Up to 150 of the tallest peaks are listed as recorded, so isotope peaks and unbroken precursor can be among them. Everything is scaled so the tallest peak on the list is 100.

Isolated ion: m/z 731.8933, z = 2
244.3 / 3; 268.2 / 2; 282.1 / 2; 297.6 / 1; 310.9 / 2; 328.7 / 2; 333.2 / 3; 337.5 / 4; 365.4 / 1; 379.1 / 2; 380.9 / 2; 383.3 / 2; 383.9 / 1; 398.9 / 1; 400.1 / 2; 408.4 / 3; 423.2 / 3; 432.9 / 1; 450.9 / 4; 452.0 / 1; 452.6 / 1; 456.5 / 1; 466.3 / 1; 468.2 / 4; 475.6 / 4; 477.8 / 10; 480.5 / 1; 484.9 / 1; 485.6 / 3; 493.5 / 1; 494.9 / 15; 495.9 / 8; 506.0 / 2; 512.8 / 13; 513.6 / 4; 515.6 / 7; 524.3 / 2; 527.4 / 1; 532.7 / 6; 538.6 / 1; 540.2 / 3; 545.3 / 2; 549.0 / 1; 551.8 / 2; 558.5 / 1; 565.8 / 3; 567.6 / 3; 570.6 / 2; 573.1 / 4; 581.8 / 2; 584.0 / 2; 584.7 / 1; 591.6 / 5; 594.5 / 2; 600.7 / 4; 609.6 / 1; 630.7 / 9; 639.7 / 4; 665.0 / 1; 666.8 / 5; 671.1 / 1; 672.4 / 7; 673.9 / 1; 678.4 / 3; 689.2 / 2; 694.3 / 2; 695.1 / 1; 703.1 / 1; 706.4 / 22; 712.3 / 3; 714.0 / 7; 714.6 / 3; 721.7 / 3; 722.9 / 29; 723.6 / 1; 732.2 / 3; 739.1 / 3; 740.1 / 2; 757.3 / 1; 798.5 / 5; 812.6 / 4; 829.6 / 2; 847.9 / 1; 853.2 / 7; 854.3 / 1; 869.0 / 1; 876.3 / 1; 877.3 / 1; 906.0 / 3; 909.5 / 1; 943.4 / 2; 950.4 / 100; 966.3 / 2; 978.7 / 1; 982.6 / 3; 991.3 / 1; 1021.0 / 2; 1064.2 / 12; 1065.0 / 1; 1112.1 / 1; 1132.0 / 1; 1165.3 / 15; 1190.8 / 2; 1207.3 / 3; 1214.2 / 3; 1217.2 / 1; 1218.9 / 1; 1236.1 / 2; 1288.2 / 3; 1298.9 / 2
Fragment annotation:
y3 333.2
y6 706.4
y7 853.2
y8 950.4
y8²⁺ 475.6
y9 1064.2
y9²⁺ 532.7
y10 1165.3
y11²⁺ 639.7
y11-H2O²⁺ 630.7
b5-H2O 494.9
b7-H2O 739.1
b9-NH3 966.3
prec-H2O²⁺ 722.9
Hits:
1. LALTNPFPEFTGR (0.99)
Elemental formula: C68H103N17O19
Calculated monoisotopic mass: 1461.7616 Da
Precursor mass error: +7.1 ppm
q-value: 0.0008
Species: Trichococcus patagoniensis

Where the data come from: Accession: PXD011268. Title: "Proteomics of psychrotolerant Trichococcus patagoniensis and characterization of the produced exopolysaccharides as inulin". The sample was prepared from Trichococcus patagoniensis. Conditions of this sample: strain: DSM 18806T; material: cells; treatment: growth at 30 °C; extract: French press lysate, in-gel tryptic digest; fraction: gel slice b. The enzyme used for digestion was trypsin. The instrument was LTQ Orbitrap, and the fragmentation method was CID. Fragment tolerance: 0.5 m/z.